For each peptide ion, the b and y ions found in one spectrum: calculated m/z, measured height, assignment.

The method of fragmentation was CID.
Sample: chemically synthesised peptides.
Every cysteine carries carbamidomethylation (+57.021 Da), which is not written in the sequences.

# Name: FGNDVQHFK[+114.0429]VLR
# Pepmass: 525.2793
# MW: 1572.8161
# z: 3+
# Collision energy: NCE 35
Peak m/z|intensity|annotation
175.119|50|y1+
205.097|140|b2+
288.203|30|y2+
319.140|30|b3+
387.271|70|y3+
388.742|50|y5++
399.680|30|b7++
434.167|150|b4+
457.272|300|y6++
473.214|80|b8++
533.235|20|b5+
570.835|470|y8++
594.283|40|b9++
628.349|380|y9++
629.409|130|y4+
643.817|40|b10++
661.294|40|b6+
685.370|999|y10++
700.359|50|b11++
713.881|619|y11++
776.478|60|y5+
798.353|20|b7+
913.537|30|y6+
1041.595|10|y7+

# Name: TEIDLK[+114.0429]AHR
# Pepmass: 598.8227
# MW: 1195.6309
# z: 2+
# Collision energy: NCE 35
Peak m/z|intensity|annotation
175.119|70|y1+
231.098|280|b2+
312.178|220|y2+
313.180|50|y4++
344.182|50|b3+
369.722|180|y5++
383.215|420|y3+
427.236|180|y6++
443.237|10|b7++
459.209|220|b4+
483.778|999|y7++
548.299|350|y8++
572.293|160|b5+
625.353|519|y4+
738.437|430|y5+
814.430|120|b6+
853.464|539|y6+
885.468|50|b7+
966.548|290|y7+
1022.527|160|b8+

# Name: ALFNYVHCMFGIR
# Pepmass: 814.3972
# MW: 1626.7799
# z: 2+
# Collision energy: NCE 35
Peak m/z|intensity|annotation
332.197|20|b3+
345.224|70|y3+
446.240|20|b4+
460.715|40|y7++
492.293|90|y4+
510.249|20|y8++
591.781|60|y9++
609.303|130|b5+
623.333|130|y5+
642.289|10|b10++
648.802|200|y10++
708.372|60|b6+
722.337|549|y11++
727.341|20|b12++
778.879|70|y12++
783.364|460|y6+
845.430|160|b7+
920.423|999|y7+
1005.461|70|b8+
1019.491|500|y8+
1136.502|60|b9+
1182.555|180|y9+
1283.570|90|b10+
1296.598|100|y10+
1340.591|30|b11+
1443.666|30|y11+
1453.676|100|b12+

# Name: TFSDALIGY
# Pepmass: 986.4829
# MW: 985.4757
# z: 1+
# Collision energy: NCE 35
Peak m/z|intensity|annotation
352.187|20|y3+
451.182|50|b4+
465.271|20|y4+
522.219|40|b5+
536.308|10|y5+
635.304|430|b6+
651.335|10|y6+
738.367|40|y7+
748.388|999|b7+
805.409|689|b8+

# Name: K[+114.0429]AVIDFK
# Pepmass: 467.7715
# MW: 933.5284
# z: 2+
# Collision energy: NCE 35
Peak m/z|intensity|annotation
147.113|50|y1+
261.650|10|y4++
294.181|969|y2+
311.184|10|y5++
314.182|90|b2+
321.184|10|b5++
346.703|20|y6++
394.719|20|b6++
409.208|120|y3+
413.251|190|b3+
522.292|130|y4+
526.335|120|b4+
621.361|160|y5+
641.362|999|b5+
692.398|70|y6+
788.430|70|b6+

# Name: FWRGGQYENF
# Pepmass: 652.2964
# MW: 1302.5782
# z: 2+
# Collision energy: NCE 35
Peak m/z|intensity|annotation
280.129|108|y2+
334.155|36|b2+
366.682|12|b6++
409.172|12|y3+
448.214|12|b7++
490.256|96|b3+
512.735|48|b8++
547.278|72|b4+
569.757|999|b9++
572.235|60|y4+
578.762|96|y9++
604.299|36|b5+
732.358|120|b6+
814.337|60|y7+
895.421|96|b7+
970.438|48|y8+
1024.464|180|b8+
1138.506|36|b9+

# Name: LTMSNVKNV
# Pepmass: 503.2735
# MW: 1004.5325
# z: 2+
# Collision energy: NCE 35
Peak m/z|intensity|annotation
215.139|390|b2+
232.129|180|y2+
346.180|10|b3+
360.224|310|y3+
387.713|60|b7++
396.208|280|y7++
433.212|70|b4+
444.734|240|b8++
446.731|80|y8++
459.293|160|y4+
547.254|50|b5+
573.336|180|y5+
646.323|250|b6+
660.367|460|y6+
774.418|310|b7+
791.408|999|y7+
888.461|160|b8+
892.456|120|y8+

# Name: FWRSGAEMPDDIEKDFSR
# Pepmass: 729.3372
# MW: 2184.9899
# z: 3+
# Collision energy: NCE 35
Peak m/z|intensity|annotation
245.632|20|b3++
262.151|20|y2+
289.148|10|b4++
326.674|100|y5++
334.155|20|b2+
353.177|10|b6++
391.196|70|y6++
409.219|450|y3+
417.698|40|b7++
447.738|210|y7++
483.219|70|b8++
490.256|100|b3+
505.251|509|y8++
524.246|430|y4+
531.745|70|b9++
562.765|70|y9++
589.258|40|b10++
611.291|659|y10++
634.310|40|b5+
646.772|160|b11++
652.341|430|y5+
676.811|549|y11++
703.314|140|b12++
705.347|140|b6+
741.332|30|y12++
767.835|50|b13++
776.851|40|y13++
781.384|609|y6+
805.362|80|y14++
831.883|30|b14++
834.389|729|b7+
848.878|180|y15++
889.396|579|b15++
894.468|180|y7+
926.928|50|y16++
962.930|30|b16++
965.430|999|b8+
1006.446|50|b17++
1009.495|130|y8+
1019.968|10|y17++
1062.483|20|b9+
1124.522|140|y9+
1177.510|350|b10+
1221.575|290|y10+
1292.536|240|b11+
1405.620|40|b12+
1534.663|70|b13+

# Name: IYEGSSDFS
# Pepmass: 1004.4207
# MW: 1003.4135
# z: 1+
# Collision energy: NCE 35
Peak m/z|intensity|annotation
406.197|30|b3+
463.219|30|b4+
542.209|30|y5+
550.251|70|b5+
599.231|120|y6+
637.283|40|b6+
728.273|380|y7+
752.310|500|b7+
891.337|60|y8+
899.378|999|b8+

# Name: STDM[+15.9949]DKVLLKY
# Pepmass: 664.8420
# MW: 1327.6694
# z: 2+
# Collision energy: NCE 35
Peak m/z|intensity|annotation
304.114|24|b3+
310.176|270|y2+
423.260|106|y3+
439.771|12|y7++
451.149|24|b4+
510.258|24|b9++
513.289|106|y8++
536.344|94|y4+
566.176|129|b5+
570.802|153|y9++
574.305|106|b10++
621.326|24|y10++
635.413|59|y5+
694.271|47|b6+
763.508|118|y6+
793.340|141|b7+
878.535|59|y7+
906.424|317|b8+
1019.508|999|b9+
1025.570|24|y8+
1140.597|35|y9+
1147.603|24|b10+

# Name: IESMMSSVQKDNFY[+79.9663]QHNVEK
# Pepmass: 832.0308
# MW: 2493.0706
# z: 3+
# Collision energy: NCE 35
Peak m/z|intensity|annotation
243.134|20|b2+
330.166|50|b3+
375.224|30|y3+
461.206|30|b4+
489.267|40|y4+
499.211|20|y7++
572.745|50|y8++
592.247|20|b5+
618.784|20|b11++
626.326|50|y5+
629.766|190|y9++
675.805|30|b12++
679.279|40|b6+
687.280|30|y10++
749.339|60|b13++
751.327|470|y11++
754.384|70|y6+
766.311|40|b7+
815.357|120|y12++
865.379|80|b8+
870.854|10|b14++
908.407|160|y14++
934.883|50|b15++
951.923|430|y15++
993.438|10|b9+
997.414|90|y7+
1003.413|40|b16++
1017.443|200|y16++
1060.434|50|b17++
1082.963|160|y17++
1109.969|90|b18++
1121.533|20|b10+
1126.479|999|y18++
1144.482|30|y8+
1174.490|90|b19++
1191.000|70|y19++
1236.560|80|b11+
1258.525|50|y9+
1350.603|20|b12+
1373.552|20|y10+

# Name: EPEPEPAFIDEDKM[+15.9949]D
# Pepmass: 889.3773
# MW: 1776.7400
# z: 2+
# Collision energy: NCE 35
Peak m/z|intensity|annotation
281.080|50|y2+
356.145|60|b3+
409.175|60|y3+
514.716|10|y8++
524.202|110|y4+
582.241|20|b5+
598.761|40|y10++
653.245|120|y5+
679.293|30|b6+
711.808|999|y12++
749.341|20|b13++
750.330|70|b7+
768.272|679|y6+
776.330|80|y13++
824.856|30|y14++
881.356|200|y7+
897.399|10|b8+
1010.483|60|b9+
1028.424|320|y8+
1099.461|30|y9+
1125.510|30|b10+
1196.514|799|y10+
1254.552|10|b11+
1325.557|20|y11+
1369.579|20|b12+
1422.609|60|y12+
1497.674|20|b13+